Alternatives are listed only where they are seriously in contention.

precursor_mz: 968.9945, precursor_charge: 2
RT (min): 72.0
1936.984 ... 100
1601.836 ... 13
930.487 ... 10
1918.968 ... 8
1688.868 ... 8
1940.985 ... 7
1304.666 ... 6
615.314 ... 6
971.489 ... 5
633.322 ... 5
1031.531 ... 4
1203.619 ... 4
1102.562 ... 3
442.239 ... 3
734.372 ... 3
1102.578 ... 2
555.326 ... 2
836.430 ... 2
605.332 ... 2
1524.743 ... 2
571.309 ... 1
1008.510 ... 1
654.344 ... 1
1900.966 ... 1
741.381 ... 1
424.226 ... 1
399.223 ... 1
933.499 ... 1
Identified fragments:
442.239  y4
555.326  y5 +I
930.487  y8 +PFM
1031.531  y9 +T
1102.578  y10 +A
1203.619  y11 +T
1304.666  y12 +T
1601.836  y15 +PTV
1688.868  y16 +S
633.322  b6
734.372  b7 +T
424.226  y4-H2O
836.430  y16-NH3²⁺
615.314  b6-H2O
605.332  a6
1936.984  p
399.223  internal PTVT
571.309  internal PTVTTA
Match: FTSPTVTTATPFMIHTGK (99%)
PTMs: none | Precursor mass error: -1.0 ppm | Intensity explained: 85% | Backbone bonds with an ion: 9 of 17 | Protein's organism: Flavobacterium johnsoniae | Peptide ends: one end was not made by the enzyme | Order not fixed by the main ion series: F1-T2, P4-V6, P11-M13, H15-K18

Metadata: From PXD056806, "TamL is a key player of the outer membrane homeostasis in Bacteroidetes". Organism(s): Flavobacterium johnsoniae. The protein sample was treated with trypsin for digestion. Recorded on timsTOF Pro.